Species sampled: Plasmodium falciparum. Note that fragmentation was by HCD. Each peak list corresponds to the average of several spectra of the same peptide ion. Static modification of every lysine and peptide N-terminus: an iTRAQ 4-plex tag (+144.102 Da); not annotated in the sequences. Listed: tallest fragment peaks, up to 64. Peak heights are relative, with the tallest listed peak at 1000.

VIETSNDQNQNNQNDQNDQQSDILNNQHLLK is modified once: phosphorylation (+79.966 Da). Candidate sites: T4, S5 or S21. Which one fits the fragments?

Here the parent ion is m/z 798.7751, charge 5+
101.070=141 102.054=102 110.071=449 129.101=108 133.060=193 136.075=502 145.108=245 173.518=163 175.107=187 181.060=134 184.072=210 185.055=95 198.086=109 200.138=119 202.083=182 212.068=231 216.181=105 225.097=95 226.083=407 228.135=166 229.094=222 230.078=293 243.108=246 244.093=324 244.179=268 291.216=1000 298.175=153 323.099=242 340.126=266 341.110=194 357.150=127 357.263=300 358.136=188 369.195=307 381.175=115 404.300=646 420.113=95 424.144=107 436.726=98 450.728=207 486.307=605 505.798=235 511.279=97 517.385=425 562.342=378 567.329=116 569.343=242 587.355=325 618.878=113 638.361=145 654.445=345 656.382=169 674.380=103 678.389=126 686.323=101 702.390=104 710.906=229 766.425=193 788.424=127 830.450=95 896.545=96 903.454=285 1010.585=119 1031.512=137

When tested against b6 at 788.424, b7 at 903.454 and b8 at 1031.512, the placement at S21 holds and the placement at S5 does not. With the modification on S21 there is a fit to b4 at 587.355, b7 at 903.454 and b8 at 1031.512; with it on T4 there is not. The peptide is VIETSNDQNQNNQNDQNDQQS(+79.97)DILNNQHLLK; the site is S21.

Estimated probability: 0.99
Peak annotations:
y1 +K	291.216
y2 +L	404.300
y3 +L	517.385
y4 +H	654.445
y6 +NQ	896.545
y7 +N	1010.585
y7++	505.798
y8++ +L	562.342
y9++ +I	618.878
b1 +V	244.179
b2 +I	357.263
b3 +E	486.307
b4 +T	587.355
b5 +S	674.380
b6 +N	788.424
b7 +D	903.454
b8 +Q	1031.512
y11-H3PO4++	710.906
b4-H2O	569.343
b5-H2O	656.382
a1	216.181
internal SN-H2O	184.072
internal LN-CO	200.138
internal SN	202.083
internal LN	228.135
internal NN	229.094
internal ND	230.078
internal QN	243.108
internal DQ	244.093
internal NQN	357.150
internal NDQ	358.136
imm. Q	101.070
imm. E	102.054
imm. H	110.071
tag ion	145.108